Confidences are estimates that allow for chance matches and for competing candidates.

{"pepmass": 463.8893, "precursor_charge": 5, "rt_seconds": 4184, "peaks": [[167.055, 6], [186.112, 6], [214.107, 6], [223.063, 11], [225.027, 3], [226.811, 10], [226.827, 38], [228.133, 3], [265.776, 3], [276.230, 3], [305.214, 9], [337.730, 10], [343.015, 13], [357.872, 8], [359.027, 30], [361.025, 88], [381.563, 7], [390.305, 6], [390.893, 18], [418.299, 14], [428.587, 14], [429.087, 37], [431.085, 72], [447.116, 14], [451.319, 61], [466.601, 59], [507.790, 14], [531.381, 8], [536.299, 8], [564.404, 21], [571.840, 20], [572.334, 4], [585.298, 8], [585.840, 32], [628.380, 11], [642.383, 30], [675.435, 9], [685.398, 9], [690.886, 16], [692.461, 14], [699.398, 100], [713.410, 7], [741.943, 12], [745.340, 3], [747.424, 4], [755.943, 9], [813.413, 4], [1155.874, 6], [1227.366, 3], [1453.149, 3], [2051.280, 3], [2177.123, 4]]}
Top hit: [TMTpro]-RRPANDGVINLIQIK[TMTpro] (very strong, 99%)
Modifications: a TMTpro tag on the N-terminus and a TMTpro tag on K15 | Elemental formula: C90[13C]14H181N27[15N]4O27 | Error: +0.3 ppm | Intensity explained: 47% | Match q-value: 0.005 | Residues the ladder does not order: R1-D6
Peak labels: 228.133 is IN internal; 305.214 is whole tag; 357.872 is b7^3+; 390.893 is b8^3+; 428.587 is b9^3+; 451.319 is y1; 466.601 is b10^3+; 507.790 is b6^2+; 536.299 is b7^2+; 564.404 is y2; 585.840 is b8^2+; 642.383 is b9^2+; 675.435 is y3-17; 690.886 is b10-17^2+; 692.461 is y3; 699.398 is b10^2+; 747.424 is b11-17^2+; 755.943 is b11^2+

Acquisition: The origin of the sample is Bdellovibrio bacteriovorus HD100. Sample details: strain: HD100 and K-12 MG1655; material: cell pellet; genotype: wild type; medium: Ca/HEPES buffer. For digestion, trypsin was used. Acquisition was done on Orbitrap Fusion Lumos.